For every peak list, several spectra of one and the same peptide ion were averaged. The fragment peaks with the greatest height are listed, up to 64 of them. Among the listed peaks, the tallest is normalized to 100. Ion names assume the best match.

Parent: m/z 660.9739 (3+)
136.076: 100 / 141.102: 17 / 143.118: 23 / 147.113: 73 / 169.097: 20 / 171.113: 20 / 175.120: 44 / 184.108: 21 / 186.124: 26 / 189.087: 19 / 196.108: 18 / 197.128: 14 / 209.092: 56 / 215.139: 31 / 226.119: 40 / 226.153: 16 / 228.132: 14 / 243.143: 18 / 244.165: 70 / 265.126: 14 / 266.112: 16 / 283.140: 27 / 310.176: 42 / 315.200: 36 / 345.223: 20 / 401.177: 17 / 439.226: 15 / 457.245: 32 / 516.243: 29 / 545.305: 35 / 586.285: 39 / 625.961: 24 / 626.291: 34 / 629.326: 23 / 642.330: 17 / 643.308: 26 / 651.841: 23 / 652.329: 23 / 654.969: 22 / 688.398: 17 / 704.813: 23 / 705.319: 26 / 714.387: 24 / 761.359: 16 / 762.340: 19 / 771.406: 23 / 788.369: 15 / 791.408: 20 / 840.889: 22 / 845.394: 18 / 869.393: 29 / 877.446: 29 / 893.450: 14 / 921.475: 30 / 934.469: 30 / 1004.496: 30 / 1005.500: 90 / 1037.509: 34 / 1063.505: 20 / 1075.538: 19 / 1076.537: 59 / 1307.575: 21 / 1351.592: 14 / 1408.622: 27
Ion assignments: y1 +K (147.113), y2 +Y (310.176), y3 +F (457.245), y4 +E (586.285), y5 +K (714.387), y6 +Y (877.446), y6 2+ (439.226), y10 (1351.592), y13 2+ +SEI (840.889), y12-H2O 2+ (788.369), b2-H2O (283.140), p-H2O 3+ (654.969), immonium Y (136.076)
Match: NK(cm)SEITDEEYKEFYK [99%]
Modified residues: carboxymethylation on K2
Calculated mass: 1979.9000 Da
Intensity explained: 25%
Bonds covered: 8 of 14
Protein match: Chaperone protein HtpG (htpG, P0A6Z3)

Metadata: The sample originates from Escherichia coli. Fragment ions were generated by HCD.